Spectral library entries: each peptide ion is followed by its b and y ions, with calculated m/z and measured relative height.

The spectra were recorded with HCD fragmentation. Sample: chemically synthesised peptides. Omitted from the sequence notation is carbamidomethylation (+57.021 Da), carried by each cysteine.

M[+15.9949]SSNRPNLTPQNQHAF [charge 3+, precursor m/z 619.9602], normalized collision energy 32
166.086 12 y1
235.075 17 b2
374.182 23 y3
402.177 12 b7²⁺
421.201 50 y7²⁺
458.719 18 b8²⁺
616.284 15 y5
744.342 13 y6
803.346 24 b7
812.403 12 y14²⁺
841.395 100 y7
855.919 15 y15²⁺
916.431 19 b8
942.443 12 y8
1017.478 14 b9

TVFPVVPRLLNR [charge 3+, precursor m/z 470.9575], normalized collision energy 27
175.119 1 y1
201.123 15 b2
348.192 2 b3
384.746 1 y6²⁺
434.280 2 y7²⁺
483.814 7 y8²⁺
515.330 1 y4
532.340 61 y9²⁺
605.875 100 y10²⁺
655.409 3 y11²⁺
768.484 1 y6

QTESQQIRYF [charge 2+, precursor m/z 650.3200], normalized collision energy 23
166.086 16 y1
230.114 20 b2
329.150 36 y2
359.156 7 b3
427.730 5 y6²⁺
446.188 8 b4
471.246 9 y7²⁺
485.251 100 y3
486.249 23 b8²⁺
535.767 3 y8²⁺
567.781 22 b9²⁺
574.247 8 b5
586.291 3 y9²⁺
598.335 55 y4
702.305 6 b6
726.393 53 y5
815.389 8 b7
854.452 22 y6
941.484 43 y7
971.490 13 b8
1070.526 45 y8
1134.554 2 b9
1171.574 9 y9

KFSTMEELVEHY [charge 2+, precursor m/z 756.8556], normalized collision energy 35
182.081 7 y1
276.171 18 b2
319.140 100 y2
363.203 6 b3
427.192 1 b7²⁺
448.183 31 y3
464.250 2 b4
547.251 14 y4
595.291 4 b5
660.335 10 y5
666.319 7 b11²⁺
724.333 5 b6
789.378 7 y6
853.376 10 b7
918.420 6 y7
966.460 11 b8
1049.461 6 y8
1065.529 8 b9
1150.509 5 y9
1194.571 11 b10
1237.541 16 y10
1384.609 6 y11

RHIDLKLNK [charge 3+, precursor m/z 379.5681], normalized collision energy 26
147.113 12 y1
147.587 5 b2²⁺
204.129 3 b3²⁺
251.671 4 y4²⁺
261.156 9 y2
261.643 33 b4²⁺
294.167 36 b2
308.213 72 y5²⁺
318.185 2 b5²⁺
365.727 4 y6²⁺
374.240 42 y3
382.232 6 b6²⁺
407.251 6 b3
422.269 3 y7²⁺
438.774 11 b7²⁺
490.798 1 y8²⁺
495.796 7 b8²⁺
502.335 23 y4
522.278 100 b4
615.419 10 y5
635.362 20 b5
730.446 13 y6
763.457 6 b6
843.530 1 y7

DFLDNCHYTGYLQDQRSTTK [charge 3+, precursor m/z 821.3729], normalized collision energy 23
147.113 23 y1
248.160 10 y2
263.103 99 b2
360.704 56 y6²⁺
376.187 24 b3
418.217 5 y7²⁺
482.246 7 y8²⁺
491.214 20 b4
538.788 14 y9²⁺
605.257 5 b5
648.831 17 y11²⁺
693.775 8 b11²⁺
699.355 19 y12²⁺
720.400 12 y6
750.317 4 b12²⁺
765.287 9 b6
780.886 35 y13²⁺
814.346 4 b13²⁺
835.427 16 y7
849.416 52 y14²⁺
902.346 11 b7
929.431 35 y15²⁺
963.485 15 y8
986.453 52 y16²⁺
1043.966 100 y17²⁺
1065.409 7 b8
1100.508 43 y18²⁺
1107.979 5 b18²⁺
1158.503 15 b19²⁺
1223.479 6 b10
1386.542 8 b11

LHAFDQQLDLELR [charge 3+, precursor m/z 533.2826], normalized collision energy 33
175.119 30 y1
251.150 28 b2
288.203 22 y2
292.645 8 b5²⁺
322.187 20 b3
356.674 26 b6²⁺
417.246 19 y3
530.330 36 y4
584.283 32 b5
645.357 100 y5
712.341 28 b6
758.441 55 y6
840.400 27 b7

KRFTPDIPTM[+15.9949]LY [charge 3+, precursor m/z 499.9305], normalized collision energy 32
182.081 100 y1
295.165 27 y2
373.203 28 b6²⁺
429.745 59 b7²⁺
478.272 9 b8²⁺
528.795 39 b9²⁺
533.319 5 b4
602.313 37 b10²⁺
640.301 3 y5
658.855 4 b11²⁺
745.399 75 b6
858.483 83 b7
1056.584 4 b9
1203.619 3 b10

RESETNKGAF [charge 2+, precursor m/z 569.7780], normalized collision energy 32
166.086 30 y1
237.123 10 y2
286.151 5 b2
294.145 3 y3
373.183 6 b3
422.240 12 y4
423.209 12 b7²⁺
451.720 66 b8²⁺
487.239 100 b9²⁺
502.226 31 b4
536.283 2 y5
603.273 36 b5
637.330 3 y6
717.316 69 b6
845.411 39 b7
853.405 2 y8
902.433 11 b8
973.470 2 b9
982.448 2 y9

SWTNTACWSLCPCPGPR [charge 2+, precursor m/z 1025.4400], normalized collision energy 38
175.119 13 y1
272.172 12 y2
274.119 50 b2
329.193 4 y3
426.246 66 y4
683.329 100 y6
843.360 84 y7
956.444 45 y8
1043.476 83 y9
1229.555 68 y10
1389.586 53 y11
1460.623 27 y12

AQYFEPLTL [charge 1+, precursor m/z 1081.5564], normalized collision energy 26
200.103 11 b2
233.150 9 y2
346.234 2 y3
363.166 17 b3
443.286 100 y4
510.235 10 b4
572.329 10 y5
639.277 26 b5
719.397 3 y6
736.330 3 b6
849.414 11 b7
882.461 3 y7
950.462 13 b8

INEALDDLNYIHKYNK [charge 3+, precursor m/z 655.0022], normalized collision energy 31
147.113 26 y1
228.134 100 b2
261.156 44 y2
345.190 4 y5²⁺
357.177 39 b3
401.732 1 y6²⁺
424.219 60 y3
428.214 17 b4
483.264 5 y7²⁺
540.285 15 y8²⁺
552.314 56 y4
596.827 35 y9²⁺
654.341 95 y10²⁺
689.373 90 y5
706.346 4 b12²⁺
711.854 75 y11²⁺
768.396 89 y12²⁺
771.352 5 b7
802.457 39 y6
803.915 71 y13²⁺
851.925 3 b14²⁺
868.436 57 y14²⁺
884.436 6 b8
908.947 4 b15²⁺
925.458 51 y15²⁺
965.520 32 y7
1079.563 43 y8
1192.647 16 y9
1307.674 14 y10
1422.701 27 y11
1535.785 11 y12
1606.822 4 y13